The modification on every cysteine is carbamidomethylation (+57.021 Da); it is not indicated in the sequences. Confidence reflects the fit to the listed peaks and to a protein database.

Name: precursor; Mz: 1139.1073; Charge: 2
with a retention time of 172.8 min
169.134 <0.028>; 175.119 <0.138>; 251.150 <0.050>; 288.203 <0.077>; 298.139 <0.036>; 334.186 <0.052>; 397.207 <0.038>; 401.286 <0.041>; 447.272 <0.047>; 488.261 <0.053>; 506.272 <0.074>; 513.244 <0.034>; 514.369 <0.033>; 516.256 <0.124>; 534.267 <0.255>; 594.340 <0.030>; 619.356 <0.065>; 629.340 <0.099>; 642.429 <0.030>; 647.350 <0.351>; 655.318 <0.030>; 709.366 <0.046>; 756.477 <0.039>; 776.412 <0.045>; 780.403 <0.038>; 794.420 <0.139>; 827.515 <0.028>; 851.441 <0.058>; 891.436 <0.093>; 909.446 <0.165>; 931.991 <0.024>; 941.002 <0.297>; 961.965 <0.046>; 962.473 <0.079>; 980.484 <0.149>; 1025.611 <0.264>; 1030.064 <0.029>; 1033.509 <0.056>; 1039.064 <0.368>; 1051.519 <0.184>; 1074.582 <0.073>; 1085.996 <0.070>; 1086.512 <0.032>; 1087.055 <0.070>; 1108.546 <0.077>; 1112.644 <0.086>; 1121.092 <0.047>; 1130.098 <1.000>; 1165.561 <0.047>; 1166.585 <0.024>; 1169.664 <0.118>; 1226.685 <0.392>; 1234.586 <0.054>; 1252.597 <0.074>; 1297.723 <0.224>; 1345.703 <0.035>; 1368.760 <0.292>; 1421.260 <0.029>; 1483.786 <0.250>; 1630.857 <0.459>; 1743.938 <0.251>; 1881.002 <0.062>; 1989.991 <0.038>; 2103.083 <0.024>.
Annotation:
- 175.119: y1
- 288.203: y2
- 401.286: y3
- 514.369: y4
- 642.429: y5
- 756.477: y6
- 827.515: y7
- 1025.611: y9
- 1112.644: y10
- 1169.664: y11
- 1226.685: y12
- 1297.723: y13
- 1368.760: y14
- 1483.786: y15
- 1630.857: y16
- 1743.938: y17
- 1881.002: y18
- 941.002: y18^2
- 1039.064: y20^2
- 1074.582: y21^2
- 298.139: b3
- 397.207: b4
- 534.267: b5
- 647.350: b6
- 794.420: b7
- 909.446: b8
- 980.484: b9
- 1051.519: b10
- 1108.546: b11
- 1165.561: b12
- 1252.597: b13
- 1989.991: b20
- 2103.083: b21
- 931.991: y18-H2O^2
- 1030.064: y20-H2O^2
- 516.256: b5-H2O
- 629.340: b6-H2O
- 776.412: b7-H2O
- 891.436: b8-H2O
- 962.473: b9-H2O
- 1033.509: b10-H2O
- 1234.586: b13-H2O
- 506.272: a5
- 619.356: a6
- 1130.098: precursor-H2O^2
- 251.150: int. HL
- 334.186: int. PVH
- 447.272: int. PVHL
- 513.244: int. HLFD
- 594.340: int. PVHLF
- 709.366: int. PVHLFD
Best candidate: EAPVHLFDAAGGSPTANQLILR
How sure: 0.99
Modifications: none
Elemental formula: C101H161N29O31
Theoretical neutral mass: 2276.1913 Da
Mass error: +3.8 ppm
Explained intensity: 93%
Cleavages seen: 20 of 21
Measured neutral mass: 2276.200 Da

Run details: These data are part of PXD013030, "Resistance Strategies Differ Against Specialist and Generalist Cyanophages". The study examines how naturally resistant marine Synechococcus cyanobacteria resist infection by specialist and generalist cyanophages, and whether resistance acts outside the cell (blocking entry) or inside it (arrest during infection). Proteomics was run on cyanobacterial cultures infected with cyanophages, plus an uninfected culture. Conditions of this sample: organism: Synechococcus; treatment: cyanophage infection. enzyme=trypsin. For these measurements the instrument was Q Exactive and fragmentation was done by HCD.